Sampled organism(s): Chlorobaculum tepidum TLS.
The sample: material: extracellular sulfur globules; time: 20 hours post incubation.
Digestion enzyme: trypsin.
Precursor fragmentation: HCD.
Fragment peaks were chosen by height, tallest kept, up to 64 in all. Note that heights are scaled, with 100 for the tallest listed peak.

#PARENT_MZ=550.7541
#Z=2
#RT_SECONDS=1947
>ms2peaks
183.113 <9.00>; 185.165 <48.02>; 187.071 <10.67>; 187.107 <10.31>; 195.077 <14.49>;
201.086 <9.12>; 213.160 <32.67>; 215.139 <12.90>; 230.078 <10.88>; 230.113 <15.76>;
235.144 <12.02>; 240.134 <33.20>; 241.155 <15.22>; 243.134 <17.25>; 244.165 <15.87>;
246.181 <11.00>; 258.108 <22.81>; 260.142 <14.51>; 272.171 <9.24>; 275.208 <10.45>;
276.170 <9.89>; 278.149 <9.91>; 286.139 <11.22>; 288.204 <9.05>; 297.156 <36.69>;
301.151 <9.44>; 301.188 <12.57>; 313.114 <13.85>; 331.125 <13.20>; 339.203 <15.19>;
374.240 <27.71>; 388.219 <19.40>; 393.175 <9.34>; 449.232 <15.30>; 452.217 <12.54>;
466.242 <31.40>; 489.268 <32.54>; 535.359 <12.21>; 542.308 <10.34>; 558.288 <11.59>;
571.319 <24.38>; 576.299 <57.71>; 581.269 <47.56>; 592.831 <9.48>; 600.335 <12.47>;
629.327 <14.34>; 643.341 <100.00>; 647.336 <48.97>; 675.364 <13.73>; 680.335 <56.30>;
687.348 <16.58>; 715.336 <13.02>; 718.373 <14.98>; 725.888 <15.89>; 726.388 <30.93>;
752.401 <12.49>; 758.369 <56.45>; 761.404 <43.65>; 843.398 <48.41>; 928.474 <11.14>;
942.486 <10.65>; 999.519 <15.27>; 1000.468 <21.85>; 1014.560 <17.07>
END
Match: AGEYVDSFGR (90%)
Mods: none
Elemental formula: C48H69N13O17
Monoisotopic mass: 1099.4934 Da
Precursor mass error: +0.2 ppm
Matched intensity: 16%
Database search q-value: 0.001
Neutral mass: 1099.494 Da
Peak labels: a3+ at 230.113 | b3+ at 258.108 | y4+ at 466.242 | y5+ at 581.269 | y6+ at 680.335 | y7+ at 843.398